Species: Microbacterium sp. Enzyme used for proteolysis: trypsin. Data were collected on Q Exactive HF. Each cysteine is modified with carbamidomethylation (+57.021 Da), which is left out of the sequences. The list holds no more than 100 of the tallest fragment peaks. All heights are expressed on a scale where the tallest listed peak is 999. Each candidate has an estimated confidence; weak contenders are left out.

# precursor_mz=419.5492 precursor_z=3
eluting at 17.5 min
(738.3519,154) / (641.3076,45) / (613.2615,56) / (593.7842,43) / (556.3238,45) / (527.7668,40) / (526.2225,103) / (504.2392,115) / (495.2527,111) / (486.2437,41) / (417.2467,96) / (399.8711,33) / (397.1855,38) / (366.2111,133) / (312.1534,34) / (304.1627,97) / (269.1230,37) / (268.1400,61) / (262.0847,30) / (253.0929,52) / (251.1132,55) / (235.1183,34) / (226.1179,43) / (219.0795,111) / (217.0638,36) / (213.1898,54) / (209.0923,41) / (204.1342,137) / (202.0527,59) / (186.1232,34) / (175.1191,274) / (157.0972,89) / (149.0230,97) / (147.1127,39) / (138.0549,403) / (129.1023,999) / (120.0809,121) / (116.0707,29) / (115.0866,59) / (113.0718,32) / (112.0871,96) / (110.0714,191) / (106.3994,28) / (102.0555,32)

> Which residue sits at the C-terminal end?
R, arginine.

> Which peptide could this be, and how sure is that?
(pyro)-QREESARLER (99%)

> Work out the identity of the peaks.
175.1191 (y1); 366.2111 (y6²⁺); 495.2527 (y8²⁺); 526.2225 (b4); 304.1627 (y2); 112.0871 (R-NH3 immonium); 417.2467 (y3); 268.1400 (b2); 613.2615 (b5); 251.1132 (b2-NH3); 556.3238 (y4-NH3); 486.2437 (y8-H2O²⁺); 397.1855 (b3); 102.0555 (E immonium)

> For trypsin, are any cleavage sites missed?
2, namely after R2 and R7.

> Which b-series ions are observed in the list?
b2, b3, b4 and b5.

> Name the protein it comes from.
DivIVA domain-containing protein (NMQ05_07210, A0ACD4B9V8, Microbacterium maritypicum), residues 138 to 147; number of other genes with the same peptide: 1.